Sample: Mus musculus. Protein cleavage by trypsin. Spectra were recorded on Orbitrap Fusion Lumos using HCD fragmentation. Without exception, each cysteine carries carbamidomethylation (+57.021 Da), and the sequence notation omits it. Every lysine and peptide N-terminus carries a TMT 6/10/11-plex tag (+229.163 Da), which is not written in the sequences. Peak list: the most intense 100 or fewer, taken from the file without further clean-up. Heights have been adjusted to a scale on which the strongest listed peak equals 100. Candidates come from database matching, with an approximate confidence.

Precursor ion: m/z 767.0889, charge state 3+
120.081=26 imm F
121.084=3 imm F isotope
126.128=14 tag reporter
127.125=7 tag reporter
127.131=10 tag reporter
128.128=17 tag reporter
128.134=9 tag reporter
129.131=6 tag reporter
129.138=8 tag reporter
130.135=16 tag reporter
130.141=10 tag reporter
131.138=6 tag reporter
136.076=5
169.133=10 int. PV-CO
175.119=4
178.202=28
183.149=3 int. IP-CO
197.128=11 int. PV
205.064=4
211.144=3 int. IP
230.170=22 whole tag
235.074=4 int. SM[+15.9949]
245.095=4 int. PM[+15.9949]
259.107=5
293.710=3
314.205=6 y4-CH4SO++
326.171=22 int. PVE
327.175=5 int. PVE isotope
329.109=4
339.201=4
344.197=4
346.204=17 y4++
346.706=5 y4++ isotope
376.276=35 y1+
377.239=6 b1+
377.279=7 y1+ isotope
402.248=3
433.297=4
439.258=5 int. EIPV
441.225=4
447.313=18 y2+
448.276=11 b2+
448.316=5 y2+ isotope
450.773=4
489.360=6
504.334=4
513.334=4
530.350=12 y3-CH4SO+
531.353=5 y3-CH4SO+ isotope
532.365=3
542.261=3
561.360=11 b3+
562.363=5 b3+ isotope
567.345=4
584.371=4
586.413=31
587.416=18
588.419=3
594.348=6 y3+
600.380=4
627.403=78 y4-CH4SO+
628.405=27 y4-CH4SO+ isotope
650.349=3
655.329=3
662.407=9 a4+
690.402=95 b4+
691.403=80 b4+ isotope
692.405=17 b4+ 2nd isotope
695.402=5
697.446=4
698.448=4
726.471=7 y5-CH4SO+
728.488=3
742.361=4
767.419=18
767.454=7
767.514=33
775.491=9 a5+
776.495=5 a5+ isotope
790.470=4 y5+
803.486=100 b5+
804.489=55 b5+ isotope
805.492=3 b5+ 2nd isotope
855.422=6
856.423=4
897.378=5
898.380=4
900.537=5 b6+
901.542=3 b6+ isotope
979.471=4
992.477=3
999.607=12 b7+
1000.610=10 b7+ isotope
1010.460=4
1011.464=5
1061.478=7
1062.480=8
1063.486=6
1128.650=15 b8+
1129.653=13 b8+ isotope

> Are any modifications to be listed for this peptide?
Affirmative: oxidation on M11 and oxidation on M14.

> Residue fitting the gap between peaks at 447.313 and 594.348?
Gap of 147.035 observed, consistent with residue mass 147.035 for methionine (M) with oxidation.

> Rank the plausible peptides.
1) FALEIPVEFSM[+15.9949]VPM[+15.9949]AK, near certain, 99%

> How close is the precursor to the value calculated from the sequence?
Error in ppm: +1.7 (calculated m/z 767.0876).